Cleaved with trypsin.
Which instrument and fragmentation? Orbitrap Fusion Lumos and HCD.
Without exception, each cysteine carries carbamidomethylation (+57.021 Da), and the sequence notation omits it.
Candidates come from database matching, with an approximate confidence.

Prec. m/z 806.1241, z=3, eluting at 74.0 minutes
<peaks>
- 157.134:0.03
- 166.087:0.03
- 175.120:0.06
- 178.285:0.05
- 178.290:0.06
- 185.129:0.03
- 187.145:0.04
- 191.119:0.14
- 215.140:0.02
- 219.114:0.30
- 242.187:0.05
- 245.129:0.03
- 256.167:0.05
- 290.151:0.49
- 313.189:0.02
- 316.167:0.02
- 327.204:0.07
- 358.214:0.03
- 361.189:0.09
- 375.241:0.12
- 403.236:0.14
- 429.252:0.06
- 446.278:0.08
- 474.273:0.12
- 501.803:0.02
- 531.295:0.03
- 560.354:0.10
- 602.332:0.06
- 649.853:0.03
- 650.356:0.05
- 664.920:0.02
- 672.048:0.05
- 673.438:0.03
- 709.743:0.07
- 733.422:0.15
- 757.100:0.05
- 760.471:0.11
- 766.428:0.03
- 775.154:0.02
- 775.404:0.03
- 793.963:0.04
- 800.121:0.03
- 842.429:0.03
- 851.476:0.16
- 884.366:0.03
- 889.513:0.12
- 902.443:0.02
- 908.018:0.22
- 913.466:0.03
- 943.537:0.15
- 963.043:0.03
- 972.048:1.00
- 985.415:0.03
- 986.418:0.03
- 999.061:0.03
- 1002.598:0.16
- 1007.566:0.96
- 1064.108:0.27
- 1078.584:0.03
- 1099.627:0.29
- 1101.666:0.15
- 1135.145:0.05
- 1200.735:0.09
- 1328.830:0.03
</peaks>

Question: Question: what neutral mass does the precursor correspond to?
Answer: 2415.350 Da, found by subtracting 1.00728 from the m/z and multiplying the difference by 3.

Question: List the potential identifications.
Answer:
#1 FAALAGAIDEEKVVLESLGSIKR, probability 0.99

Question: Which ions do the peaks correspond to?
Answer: int AL-CO at 157.134 | y1 at 175.120 | int AL at 185.129 | a2 at 191.119 | b2 at 219.114 | int IK at 242.187 | int AAL at 256.167 | b3 at 290.151 | int ALAG at 313.189 | int AALA at 327.204 | a4 at 375.241 | b4 at 403.236 | a5 at 446.278 | b5 at 474.273 | y9 2+ at 501.803 | b6 at 531.295 | y5 at 560.354 | b7 at 602.332 | y12 2+ at 664.920 | y6 at 673.438 | y20 3+ at 709.743 | y21 3+ at 733.422 | y22 3+ at 757.100 | y7 at 760.471 | y14 2+ at 793.963 | precursor-H2O 3+ at 800.121 | y15 2+ at 851.476 | y8 at 889.513 | y16 2+ at 908.018 | y17 2+ at 943.537 | y18-H2O 2+ at 963.043 | y18 2+ at 972.048 | y19-NH3 2+ at 999.061 | y9 at 1002.598 | y19 2+ at 1007.566 | y20 2+ at 1064.108 | y21 2+ at 1099.627 | y10 at 1101.666 | y22 2+ at 1135.145 | y11 at 1200.735 | y12 at 1328.830